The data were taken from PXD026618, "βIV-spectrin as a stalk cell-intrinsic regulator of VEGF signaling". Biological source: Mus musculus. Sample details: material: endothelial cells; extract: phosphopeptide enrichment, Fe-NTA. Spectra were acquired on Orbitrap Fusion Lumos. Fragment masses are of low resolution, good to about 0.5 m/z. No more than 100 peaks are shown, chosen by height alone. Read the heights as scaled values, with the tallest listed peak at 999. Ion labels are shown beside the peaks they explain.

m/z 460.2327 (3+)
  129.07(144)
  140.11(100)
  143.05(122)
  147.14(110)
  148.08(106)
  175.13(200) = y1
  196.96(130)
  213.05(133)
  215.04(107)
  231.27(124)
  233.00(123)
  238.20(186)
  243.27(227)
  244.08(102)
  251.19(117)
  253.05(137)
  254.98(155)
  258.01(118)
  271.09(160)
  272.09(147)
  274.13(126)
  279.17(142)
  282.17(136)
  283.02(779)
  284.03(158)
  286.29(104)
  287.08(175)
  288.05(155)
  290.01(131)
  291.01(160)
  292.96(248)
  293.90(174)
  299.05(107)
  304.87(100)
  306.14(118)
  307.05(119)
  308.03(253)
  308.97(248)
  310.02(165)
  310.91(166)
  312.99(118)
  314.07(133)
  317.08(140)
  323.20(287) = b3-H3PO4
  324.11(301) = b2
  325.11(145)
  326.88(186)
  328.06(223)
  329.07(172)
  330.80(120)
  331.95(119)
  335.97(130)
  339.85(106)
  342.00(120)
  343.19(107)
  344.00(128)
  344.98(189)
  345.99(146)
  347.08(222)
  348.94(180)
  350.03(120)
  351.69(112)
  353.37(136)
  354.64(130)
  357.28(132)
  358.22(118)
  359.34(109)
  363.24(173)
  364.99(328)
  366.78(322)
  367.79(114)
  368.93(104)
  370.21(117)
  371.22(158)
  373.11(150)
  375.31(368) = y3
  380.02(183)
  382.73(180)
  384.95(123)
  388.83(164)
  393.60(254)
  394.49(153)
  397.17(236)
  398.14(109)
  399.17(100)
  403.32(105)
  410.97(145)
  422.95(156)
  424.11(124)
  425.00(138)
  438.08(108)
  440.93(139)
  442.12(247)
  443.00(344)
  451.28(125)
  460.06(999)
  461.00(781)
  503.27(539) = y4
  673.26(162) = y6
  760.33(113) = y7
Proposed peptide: RS(ph)PPTSGLQSLR
Assignment confidence: tentative
Other contenders: RSPPTS(ph)GLQSLR, doubtful; RSPPT(ph)SGLQSLR, doubtful
Protein's organism: Mus musculus